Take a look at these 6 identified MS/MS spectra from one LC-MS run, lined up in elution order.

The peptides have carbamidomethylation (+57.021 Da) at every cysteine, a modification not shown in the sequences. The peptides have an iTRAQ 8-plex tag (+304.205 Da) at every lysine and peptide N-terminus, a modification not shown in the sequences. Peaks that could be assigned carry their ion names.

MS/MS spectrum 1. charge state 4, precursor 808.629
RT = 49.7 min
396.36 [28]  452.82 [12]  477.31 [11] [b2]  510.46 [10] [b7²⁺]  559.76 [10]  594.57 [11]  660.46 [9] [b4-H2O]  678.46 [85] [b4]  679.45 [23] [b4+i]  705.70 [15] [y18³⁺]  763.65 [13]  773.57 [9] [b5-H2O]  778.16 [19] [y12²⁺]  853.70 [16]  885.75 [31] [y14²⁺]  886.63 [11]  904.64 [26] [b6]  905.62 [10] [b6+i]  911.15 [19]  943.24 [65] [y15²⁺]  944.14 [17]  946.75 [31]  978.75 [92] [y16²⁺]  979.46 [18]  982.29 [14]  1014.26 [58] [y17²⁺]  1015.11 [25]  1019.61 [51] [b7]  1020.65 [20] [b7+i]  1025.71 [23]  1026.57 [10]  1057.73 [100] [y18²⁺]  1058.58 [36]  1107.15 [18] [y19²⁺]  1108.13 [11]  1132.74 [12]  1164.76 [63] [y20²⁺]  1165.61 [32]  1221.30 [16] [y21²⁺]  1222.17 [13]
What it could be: {"TASNIIDVSAADSQGM[+15.9949]EQHEYM[+15.9949]DRAR": "fairly confident"}

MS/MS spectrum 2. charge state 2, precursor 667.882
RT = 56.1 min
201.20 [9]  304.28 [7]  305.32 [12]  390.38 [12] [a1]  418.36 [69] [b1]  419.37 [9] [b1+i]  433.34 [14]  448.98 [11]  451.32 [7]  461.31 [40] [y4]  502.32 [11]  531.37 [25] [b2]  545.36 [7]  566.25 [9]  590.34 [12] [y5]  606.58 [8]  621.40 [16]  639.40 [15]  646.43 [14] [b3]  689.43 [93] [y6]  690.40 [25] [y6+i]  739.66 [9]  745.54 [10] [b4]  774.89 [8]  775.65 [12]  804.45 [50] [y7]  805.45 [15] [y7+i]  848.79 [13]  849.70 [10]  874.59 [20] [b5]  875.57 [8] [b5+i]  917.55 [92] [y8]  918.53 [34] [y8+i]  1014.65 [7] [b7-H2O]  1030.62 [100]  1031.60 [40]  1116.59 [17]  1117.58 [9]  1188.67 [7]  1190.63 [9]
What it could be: {"LLDVESAQR": "confident"}

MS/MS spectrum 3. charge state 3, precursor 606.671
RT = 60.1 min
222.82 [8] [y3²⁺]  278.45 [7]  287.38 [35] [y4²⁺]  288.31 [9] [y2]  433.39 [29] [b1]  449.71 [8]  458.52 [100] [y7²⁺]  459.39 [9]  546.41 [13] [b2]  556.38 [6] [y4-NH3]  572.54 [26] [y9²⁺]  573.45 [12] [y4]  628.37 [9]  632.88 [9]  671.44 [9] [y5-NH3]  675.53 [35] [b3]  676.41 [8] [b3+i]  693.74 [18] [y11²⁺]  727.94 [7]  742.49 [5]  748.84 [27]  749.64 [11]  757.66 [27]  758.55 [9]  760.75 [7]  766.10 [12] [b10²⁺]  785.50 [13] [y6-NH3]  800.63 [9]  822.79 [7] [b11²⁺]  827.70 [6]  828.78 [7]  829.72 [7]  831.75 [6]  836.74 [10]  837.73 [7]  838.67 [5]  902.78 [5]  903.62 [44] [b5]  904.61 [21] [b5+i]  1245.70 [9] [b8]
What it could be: {"QLELDLNDERLR": "confident"}

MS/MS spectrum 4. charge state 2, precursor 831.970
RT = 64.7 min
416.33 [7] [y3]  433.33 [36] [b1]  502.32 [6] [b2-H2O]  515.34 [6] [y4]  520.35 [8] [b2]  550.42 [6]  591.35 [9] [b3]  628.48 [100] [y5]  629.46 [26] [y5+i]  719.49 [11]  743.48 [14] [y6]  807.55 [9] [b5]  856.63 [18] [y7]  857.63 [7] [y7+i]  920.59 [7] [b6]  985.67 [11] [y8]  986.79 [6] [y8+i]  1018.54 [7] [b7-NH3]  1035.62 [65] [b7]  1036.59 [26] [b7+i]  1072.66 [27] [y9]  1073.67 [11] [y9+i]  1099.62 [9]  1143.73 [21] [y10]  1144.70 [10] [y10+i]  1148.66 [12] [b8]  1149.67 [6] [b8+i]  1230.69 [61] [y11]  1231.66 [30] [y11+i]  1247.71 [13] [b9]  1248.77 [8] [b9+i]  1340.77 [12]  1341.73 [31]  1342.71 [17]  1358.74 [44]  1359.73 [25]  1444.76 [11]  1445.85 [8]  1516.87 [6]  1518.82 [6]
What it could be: {"QSASELDLVLQR": "confident"}

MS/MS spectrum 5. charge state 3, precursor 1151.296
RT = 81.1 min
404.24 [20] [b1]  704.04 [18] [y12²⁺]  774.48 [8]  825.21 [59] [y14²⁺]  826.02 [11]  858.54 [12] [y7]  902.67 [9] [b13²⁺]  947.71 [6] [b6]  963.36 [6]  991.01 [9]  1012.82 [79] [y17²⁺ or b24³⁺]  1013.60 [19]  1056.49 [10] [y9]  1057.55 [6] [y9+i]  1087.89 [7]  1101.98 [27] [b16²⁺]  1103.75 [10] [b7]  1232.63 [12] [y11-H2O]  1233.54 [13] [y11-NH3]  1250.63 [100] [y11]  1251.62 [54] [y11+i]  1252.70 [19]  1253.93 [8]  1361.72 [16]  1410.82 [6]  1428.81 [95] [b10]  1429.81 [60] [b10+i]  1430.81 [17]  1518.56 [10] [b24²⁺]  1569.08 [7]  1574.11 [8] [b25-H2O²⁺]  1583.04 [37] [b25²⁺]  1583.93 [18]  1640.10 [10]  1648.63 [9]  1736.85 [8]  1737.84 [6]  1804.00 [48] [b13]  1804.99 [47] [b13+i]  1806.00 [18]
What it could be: {"VLTLSERPLDFLDLERPPPTPQSEEIR": "fairly confident"}

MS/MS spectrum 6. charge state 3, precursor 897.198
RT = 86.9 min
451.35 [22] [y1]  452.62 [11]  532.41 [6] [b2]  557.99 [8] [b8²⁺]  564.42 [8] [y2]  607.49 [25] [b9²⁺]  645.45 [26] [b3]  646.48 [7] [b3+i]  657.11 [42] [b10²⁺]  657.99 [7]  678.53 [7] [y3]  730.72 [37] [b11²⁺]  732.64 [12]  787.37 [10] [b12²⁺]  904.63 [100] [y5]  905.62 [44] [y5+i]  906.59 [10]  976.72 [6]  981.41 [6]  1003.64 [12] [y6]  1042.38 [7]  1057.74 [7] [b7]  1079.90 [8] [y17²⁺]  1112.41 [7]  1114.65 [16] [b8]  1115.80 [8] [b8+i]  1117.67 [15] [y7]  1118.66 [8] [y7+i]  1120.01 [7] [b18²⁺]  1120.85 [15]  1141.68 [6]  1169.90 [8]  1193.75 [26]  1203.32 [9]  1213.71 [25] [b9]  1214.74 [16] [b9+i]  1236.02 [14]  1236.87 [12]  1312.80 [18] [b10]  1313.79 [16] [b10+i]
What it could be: {"NLISPDLGVVFLNVPENLK": "confident"}

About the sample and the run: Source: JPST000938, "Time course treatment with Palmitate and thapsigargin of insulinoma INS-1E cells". The sample material stems from Rattus rattus. Experimental condition: material: INS-1E insulinoma cells; strain: INS-1E. The digestion used trypsin. The measurements used LTQ Orbitrap Velos as the mass spectrometer and CID for fragmentation. Expect fragment mass errors of up to 0.5 m/z.